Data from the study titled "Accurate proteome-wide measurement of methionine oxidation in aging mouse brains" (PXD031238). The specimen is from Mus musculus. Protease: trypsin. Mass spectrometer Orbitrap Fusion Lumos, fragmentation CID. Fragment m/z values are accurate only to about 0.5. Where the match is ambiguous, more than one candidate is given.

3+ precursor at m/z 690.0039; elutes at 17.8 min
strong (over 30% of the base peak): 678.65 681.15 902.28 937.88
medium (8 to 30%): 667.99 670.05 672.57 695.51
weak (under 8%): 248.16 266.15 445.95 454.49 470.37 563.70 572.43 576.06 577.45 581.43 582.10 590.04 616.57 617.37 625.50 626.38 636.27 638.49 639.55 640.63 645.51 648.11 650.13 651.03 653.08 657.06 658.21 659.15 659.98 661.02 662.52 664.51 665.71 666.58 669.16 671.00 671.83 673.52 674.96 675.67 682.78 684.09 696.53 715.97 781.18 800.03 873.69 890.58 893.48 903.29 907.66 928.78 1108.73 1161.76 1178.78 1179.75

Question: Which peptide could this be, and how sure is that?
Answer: GHAGGQRPEPSSPDGPAPPTR
Confidence: confident

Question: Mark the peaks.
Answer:
* 470.37 = y4
* 638.49 = y6
* 695.51 = y7
* 907.66 = y9
* 1178.78 = y12
* 590.04 = y12^2
* 781.18 = y15^2
* 902.28 = y18^2
* 937.88 = y19^2
* 266.15 = b3
* 664.51 = b7
* 715.97 = b15^2
* 800.03 = b17^2
* 678.65 = b14-H2O^2
* 696.53 = y7 M+1

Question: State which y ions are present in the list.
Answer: y4, y6, y7, y9, y12, y15, y18 and y19.